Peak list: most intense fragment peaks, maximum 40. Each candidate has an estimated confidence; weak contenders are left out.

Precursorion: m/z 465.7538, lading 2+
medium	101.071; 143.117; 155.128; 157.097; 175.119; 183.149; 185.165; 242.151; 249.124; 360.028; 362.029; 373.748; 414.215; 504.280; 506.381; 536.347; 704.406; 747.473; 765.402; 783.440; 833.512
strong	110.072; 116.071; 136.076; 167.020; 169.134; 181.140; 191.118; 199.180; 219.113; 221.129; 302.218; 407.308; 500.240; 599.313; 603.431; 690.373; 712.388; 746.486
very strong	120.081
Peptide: FAIVMMGR[Label:13C(6)]
Estimated confidence: firm
Elemental formula: C35[13C]6H69N11O9S2 | Calculated monoisotopic mass: 929.4922 Da | Mass error: +0.9 ppm | Matched intensity: 35% | Cleavages seen: 5 of 7 | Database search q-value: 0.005 | Source protein: Ubiquitin carboxyl-terminal hydrolase 7 (USP7, Q93009) | Taxon: Homo sapiens | Observed mass: 929.493 Da
Fragment annotation:
m/z 181.140: y1
m/z 500.240: y4
m/z 599.313: y5
m/z 712.388: y6
m/z 783.440: y7
m/z 219.113: b2
m/z 191.118: a2
m/z 120.081: F immonium

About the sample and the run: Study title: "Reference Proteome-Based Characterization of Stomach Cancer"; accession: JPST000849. Organism: Homo sapiens. Sample details: strain: SNU-1; material: cells; health: stomach cancer; fraction: fraction 7. Digestion: trypsin. MS/MS on Q Exactive, fragmentation by HCD.